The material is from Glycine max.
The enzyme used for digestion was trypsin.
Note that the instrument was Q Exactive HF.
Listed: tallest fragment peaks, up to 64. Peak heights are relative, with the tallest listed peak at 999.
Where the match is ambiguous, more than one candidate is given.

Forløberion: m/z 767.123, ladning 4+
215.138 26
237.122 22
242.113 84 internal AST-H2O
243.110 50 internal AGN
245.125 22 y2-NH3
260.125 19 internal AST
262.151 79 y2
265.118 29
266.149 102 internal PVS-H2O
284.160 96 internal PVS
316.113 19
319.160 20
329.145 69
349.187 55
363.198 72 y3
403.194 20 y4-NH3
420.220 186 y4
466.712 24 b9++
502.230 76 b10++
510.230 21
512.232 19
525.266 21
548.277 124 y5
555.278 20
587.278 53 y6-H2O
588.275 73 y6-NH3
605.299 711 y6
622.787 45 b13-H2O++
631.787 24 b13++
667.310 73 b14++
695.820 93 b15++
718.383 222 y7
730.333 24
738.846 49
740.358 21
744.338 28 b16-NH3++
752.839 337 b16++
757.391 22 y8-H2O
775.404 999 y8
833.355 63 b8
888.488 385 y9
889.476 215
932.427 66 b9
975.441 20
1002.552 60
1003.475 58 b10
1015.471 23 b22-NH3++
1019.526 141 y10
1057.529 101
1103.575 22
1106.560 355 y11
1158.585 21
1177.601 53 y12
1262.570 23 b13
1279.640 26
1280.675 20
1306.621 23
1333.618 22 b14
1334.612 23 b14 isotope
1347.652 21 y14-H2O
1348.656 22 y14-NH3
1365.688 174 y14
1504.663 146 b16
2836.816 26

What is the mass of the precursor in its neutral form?
The expression (m/z − 1.00728) × 4 evaluates to 3064.463 Da.

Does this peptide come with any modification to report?
No reportable modification.

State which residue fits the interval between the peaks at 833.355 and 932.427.
Spacing 99.072 -> valine (V), residue mass 99.068.

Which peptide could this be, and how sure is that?
- DIDGHGTHVASTAAGNPVSTASMLGLGQGTSR [0.99]

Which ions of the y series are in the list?
y2, y3, y4, y5, y6, y7, y8, y9, y10, y11, y12 and y14.

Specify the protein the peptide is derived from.
Cucumisin (LOC547512, K7LRM8), residues 199 to 230 (not unique: other genes encoding it, 1).

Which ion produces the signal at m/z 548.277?
Assignment for m/z 548.277: y5, i.e. the last 5 residues (QGTSR), charge 1+.

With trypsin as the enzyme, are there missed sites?
No, none.